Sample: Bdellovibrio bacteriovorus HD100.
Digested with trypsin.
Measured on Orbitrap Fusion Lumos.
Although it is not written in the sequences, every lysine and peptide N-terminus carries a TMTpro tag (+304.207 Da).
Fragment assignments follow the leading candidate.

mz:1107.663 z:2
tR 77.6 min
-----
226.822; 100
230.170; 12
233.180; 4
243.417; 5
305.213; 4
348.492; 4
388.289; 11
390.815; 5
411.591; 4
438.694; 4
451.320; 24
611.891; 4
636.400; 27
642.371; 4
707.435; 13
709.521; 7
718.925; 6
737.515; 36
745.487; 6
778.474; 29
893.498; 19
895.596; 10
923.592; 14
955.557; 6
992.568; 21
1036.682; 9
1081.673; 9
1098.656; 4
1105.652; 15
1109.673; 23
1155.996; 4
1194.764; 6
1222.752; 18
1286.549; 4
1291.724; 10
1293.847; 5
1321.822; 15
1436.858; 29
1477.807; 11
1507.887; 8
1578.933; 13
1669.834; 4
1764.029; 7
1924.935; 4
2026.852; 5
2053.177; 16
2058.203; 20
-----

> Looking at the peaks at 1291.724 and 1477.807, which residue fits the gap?
The residue matching the gap of 186.083 is tryptophan (W), residue mass 186.079.

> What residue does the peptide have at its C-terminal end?
K (lysine).

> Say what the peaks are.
[(737.515, "b1"), (1436.858, "b6"), (778.474, "y5"), (636.400, "y3"), (451.320, "y1"), (1109.673, "b3"), (992.568, "y7"), (893.498, "y6"), (1222.752, "b4"), (1105.652, "y8"), (1321.822, "b5"), (923.592, "b2"), (707.435, "y4"), (1578.933, "b8"), (1477.807, "y10"), (895.596, "a2"), (1291.724, "y9"), (1081.673, "a3"), (1507.887, "b7"), (709.521, "a1"), (1194.764, "a4"), (718.925, "b6^2+"), (1098.656, "p-H2O^2+"), (305.213, "whole tag")]

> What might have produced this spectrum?
  KWWIVDAAGQK, probability 0.99

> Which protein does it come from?
Large ribosomal subunit protein uL13 (rplM, Q6MQH5), residues 14 to 24.

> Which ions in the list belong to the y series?
y1, y3, y4, y5, y6, y7, y8, y9 and y10.

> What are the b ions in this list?
b1, b2, b3, b4, b5, b6, b7 and b8.